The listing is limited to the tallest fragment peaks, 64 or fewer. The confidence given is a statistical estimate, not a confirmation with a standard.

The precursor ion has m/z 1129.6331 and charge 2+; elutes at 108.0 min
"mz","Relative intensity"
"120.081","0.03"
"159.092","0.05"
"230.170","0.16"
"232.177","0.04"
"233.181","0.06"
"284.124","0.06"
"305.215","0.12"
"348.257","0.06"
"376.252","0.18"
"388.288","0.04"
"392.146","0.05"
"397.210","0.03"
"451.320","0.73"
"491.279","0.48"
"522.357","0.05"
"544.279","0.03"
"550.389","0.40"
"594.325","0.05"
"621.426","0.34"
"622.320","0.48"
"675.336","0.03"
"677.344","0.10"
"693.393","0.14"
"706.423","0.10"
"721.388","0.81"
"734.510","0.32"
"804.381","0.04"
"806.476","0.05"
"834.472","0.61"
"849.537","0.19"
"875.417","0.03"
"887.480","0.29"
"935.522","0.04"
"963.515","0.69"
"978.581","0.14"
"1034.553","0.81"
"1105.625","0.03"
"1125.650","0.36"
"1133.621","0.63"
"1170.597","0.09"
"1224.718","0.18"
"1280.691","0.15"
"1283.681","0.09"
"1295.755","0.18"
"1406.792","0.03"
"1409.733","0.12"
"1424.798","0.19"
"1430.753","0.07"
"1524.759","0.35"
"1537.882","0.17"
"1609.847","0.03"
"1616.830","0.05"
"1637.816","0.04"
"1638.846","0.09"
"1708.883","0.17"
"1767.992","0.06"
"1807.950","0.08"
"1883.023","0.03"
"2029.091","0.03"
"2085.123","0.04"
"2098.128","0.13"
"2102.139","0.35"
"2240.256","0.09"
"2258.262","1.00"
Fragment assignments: parent 2258.262 | b7 1034.553 | b4 721.388 | y1 451.320 | b6 963.515 | b8 1133.621 | b5 834.472 | b2 491.279 | b3 622.320 | y2 550.389 | y7 1125.650 | b11 1524.759 | y3 621.426 | y4 734.510 | y5 849.537 | y10 1424.798 | b1 376.252 | y9 1295.755 | y8 1224.718 | b13 1708.883 | y11 1537.882 | b9 1280.691 | a4 693.393 | y6 978.581 | b10 1409.733 | whole tag 305.215 | b14 1807.950 | y13 1767.992 | a1 348.257 | internal FED 392.146 | a3 594.325 | a5 806.476 | a6 935.522 | Imm-F 120.081 | y14 1883.023 | y10-H2O 1406.792 | a8 1105.625
Potential peptides:
1) [TMTpro]-ADMVIEAVFEDLAVK[TMTpro], probability 99%
Molecular formula: C90[13C]14H170N18[15N]4O30S | Calculated monoisotopic mass: 2257.2525 Da | Precursor error: -0.4 ppm | Matched intensity: 82% | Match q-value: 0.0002 | From protein: Trifunctional enzyme subunit alpha, mitochondrial (Hadha, Q64428) | Taxon: Rattus norvegicus | Observed mass: 2257.252 Da | Stretches of unproven order: none

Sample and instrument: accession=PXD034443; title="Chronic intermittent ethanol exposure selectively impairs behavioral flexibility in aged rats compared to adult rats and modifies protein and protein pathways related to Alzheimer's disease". Source species: Rattus norvegicus. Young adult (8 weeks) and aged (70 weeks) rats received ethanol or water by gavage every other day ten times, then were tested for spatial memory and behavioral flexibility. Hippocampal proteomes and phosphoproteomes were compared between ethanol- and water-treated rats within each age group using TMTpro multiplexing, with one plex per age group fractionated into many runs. Digestion was done with trypsin. For these measurements the instrument was Q Exactive HF.